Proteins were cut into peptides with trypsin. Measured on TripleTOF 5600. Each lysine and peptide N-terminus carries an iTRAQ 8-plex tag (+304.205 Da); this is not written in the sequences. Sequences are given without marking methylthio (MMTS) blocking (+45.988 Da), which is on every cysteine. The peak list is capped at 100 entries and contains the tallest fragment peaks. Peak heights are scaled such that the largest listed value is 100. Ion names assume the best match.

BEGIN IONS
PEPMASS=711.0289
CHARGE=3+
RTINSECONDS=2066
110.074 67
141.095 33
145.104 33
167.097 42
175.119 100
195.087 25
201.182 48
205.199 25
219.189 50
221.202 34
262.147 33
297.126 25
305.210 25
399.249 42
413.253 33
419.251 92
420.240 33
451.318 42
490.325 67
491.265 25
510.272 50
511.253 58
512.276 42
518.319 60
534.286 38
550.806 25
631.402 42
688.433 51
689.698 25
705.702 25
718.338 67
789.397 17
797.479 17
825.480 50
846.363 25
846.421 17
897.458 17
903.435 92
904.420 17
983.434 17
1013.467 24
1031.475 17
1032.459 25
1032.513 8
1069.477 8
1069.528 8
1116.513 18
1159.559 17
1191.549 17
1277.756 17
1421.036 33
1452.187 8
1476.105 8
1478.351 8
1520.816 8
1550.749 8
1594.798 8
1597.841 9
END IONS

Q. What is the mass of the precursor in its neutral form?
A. M = (m/z − 1.00728) × 3 = 2130.065 Da.

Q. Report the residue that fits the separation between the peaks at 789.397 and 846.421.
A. gap=57.024; residue=glycine (G); residue mass=57.021

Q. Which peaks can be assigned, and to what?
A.
ion	m/z
imm(H)	110.074
y(1)	175.119
int. GH	195.087
b(5)(2+)	413.253
b(1)	419.251
a(2)	490.325
b(2)	518.319
b(3)	631.402
b(4)	688.433
precursor-CH4SO(3+)	689.698
y(6)	718.338
y(7)	789.397
b(5)	825.480
y(8)	846.421
y(9)	903.435
y(10)-H2O	1013.467
y(10)	1031.475
y(11)	1159.559

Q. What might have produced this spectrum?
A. NVLGHM(+15.99)QQGGAPSPFDR
Confidence in the match: very high, 99%

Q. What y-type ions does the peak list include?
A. y1, y6, y7, y8, y9, y10 and y11.

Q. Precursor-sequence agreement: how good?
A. The calculated m/z is 711.0267, so the error is +3.1 ppm.

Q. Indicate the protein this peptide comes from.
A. ATP-dependent 6-phosphofructokinase, platelet type (PFKP, Q01813), residues 667 to 683.

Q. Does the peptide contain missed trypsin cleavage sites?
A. No missed cleavages.